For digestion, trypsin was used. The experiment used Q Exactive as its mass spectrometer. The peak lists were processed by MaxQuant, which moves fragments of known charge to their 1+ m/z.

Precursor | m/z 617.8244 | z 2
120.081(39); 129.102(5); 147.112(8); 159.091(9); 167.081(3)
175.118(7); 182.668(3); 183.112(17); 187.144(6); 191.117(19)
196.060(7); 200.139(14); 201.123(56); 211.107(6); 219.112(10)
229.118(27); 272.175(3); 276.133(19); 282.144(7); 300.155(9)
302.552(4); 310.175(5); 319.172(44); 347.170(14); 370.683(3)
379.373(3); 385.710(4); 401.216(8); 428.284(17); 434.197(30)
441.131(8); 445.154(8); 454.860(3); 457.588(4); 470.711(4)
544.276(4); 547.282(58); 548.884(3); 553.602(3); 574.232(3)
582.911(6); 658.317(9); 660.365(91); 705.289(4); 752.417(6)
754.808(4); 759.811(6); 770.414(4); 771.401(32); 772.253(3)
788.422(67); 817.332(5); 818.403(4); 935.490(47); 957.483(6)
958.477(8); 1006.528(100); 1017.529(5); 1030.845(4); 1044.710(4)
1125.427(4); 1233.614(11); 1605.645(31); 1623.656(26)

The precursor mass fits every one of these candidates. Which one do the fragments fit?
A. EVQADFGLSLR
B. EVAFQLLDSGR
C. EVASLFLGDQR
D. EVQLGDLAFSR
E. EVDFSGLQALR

Choose B, EVAFQLLDSGR. Matched b and y ion counts: 3 for A, 10 for B, 5 for C, 3 for D and 3 for E.

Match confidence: 0.99
Peak annotations: y9+ at 1006.528 | y6+ at 660.365 | y7+ at 788.422 | y5+ at 547.282 | a2+ at 201.123 | y8+ at 935.490 | y3+ at 319.172 | Imm-F at 120.081 | y7-NH3+ at 771.401 | y4+ at 434.197 | b2+ at 229.118 | AF-CO internal at 191.117 | FQ internal at 276.133 | AFQ internal at 347.170 | AF internal at 219.112 | b3+ at 300.155 | y1+ at 175.118 | b3-H2O+ at 282.144 | b2-H2O+ at 211.107 | y7-H2O++ at 385.710 | y7-H2O+ at 770.414